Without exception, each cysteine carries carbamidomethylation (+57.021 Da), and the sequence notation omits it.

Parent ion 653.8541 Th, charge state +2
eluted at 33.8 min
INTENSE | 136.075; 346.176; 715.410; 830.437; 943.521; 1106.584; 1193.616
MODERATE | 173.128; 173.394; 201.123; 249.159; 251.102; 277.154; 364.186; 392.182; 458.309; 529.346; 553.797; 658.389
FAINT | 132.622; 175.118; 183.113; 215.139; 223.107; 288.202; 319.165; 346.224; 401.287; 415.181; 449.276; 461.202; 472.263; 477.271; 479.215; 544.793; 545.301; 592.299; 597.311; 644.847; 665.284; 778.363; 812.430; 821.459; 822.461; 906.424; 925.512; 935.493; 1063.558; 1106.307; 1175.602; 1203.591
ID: ISYLDGEAGILR
Certainty: 99%
Elemental formula: C58H95N15O19
Monoisotopic mass: 1305.6929 Da
Precursor mass error: +0.6 ppm
Share of listed intensity explained: 94%
Bonds covered: 11 of 11
From protein: Citrate synthase (aarA, A0A0D8FWD8)
Protein positions: 54-65
Neutral mass: 1305.694 Da
Peak annotations: y8 = 830.437, y9 = 943.521, y7 = 715.410, y10 = 1106.584, y11 = 1193.616, Y immonium = 136.075, b3-18 = 346.176, y5 = 529.346, b3 = 364.186, int(YL-28) = 249.159, y10^2 = 553.797, b2 = 201.123, y6 = 658.389, y4 = 458.309, a2 = 173.128, int(SY) = 251.102, int(YL) = 277.154, int(YLD) = 392.182, a4 = 449.276, int(SY-28) = 223.107, int(SYLD) = 479.215, b5 = 592.299, y2 = 288.202, y1 = 175.118, y11-18 = 1175.602, b4 = 477.271, prec-18^2 = 644.847, y8-18 = 812.430, y9-18 = 925.512, y11^2 = 597.311, y9^2 = 472.263, y10-18^2 = 544.793, b9 = 906.424, b7 = 778.363, y3 = 401.287, b2-18 = 183.113, int(LDGE) = 415.181

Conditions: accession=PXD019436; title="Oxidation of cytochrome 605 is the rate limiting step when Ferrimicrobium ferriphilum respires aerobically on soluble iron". Sample source (organism): Ferrimicrobium acidiphilum DSM 19497. The sample: run type: fraction series; strain: DSM 19497; material: cells; fraction: basic reverse phase fraction 09. Digested with trypsin. Mass spectrometer: Orbitrap Fusion. Fragmentation method: HCD.